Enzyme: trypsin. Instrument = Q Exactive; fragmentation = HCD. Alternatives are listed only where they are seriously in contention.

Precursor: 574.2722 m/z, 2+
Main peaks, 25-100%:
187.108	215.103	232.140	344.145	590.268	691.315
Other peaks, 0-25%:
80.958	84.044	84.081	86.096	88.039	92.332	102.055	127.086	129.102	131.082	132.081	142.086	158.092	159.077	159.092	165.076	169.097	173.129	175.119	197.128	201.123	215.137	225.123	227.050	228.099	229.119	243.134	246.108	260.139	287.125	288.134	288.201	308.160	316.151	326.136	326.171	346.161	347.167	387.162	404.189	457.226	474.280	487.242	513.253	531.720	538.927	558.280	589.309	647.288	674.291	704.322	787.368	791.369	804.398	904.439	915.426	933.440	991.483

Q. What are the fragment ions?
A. {"y1": 175.119, "y2": 232.140, "y3": 347.167, "y4": 404.189, "y5": 590.268, "y6": 691.315, "y6²⁺": 346.161, "y7": 804.398, "y8": 933.440, "b2": 215.103, "b3": 344.145, "b4": 457.226, "b5": 558.280, "y1-NH3": 158.092, "y4-NH3": 387.162, "y5-NH3²⁺": 287.125, "y6-NH3": 674.291, "y7-NH3": 787.368, "y8-H2O": 915.426, "b3-H2O": 326.136, "a1": 88.039, "a2": 187.108, "a3": 316.151, "int. VE-CO": 201.123, "int. EI-H2O": 225.123, "int. VE": 229.119, "int. EI": 243.134, "int. TW-CO": 260.139, "int. TW": 288.134, "imm E-H2O": 84.044, "imm L/I": 86.096, "imm E": 102.055, "imm W": 159.092}

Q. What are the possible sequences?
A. DVEITWGDGR (confidence 99%)

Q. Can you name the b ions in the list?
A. b2, b3, b4 and b5.

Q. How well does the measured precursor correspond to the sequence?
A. The calculated m/z is 574.2726, so the error is -0.6 ppm.

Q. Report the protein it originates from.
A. Xyloglucan endotransglucosylase/hydrolase protein 22 (XTH22, Q38857, Arabidopsis thaliana), residues 26 to 35 (shared; other genes: 3).

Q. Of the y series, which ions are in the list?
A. y1, y2, y3, y4, y5, y6, y7 and y8.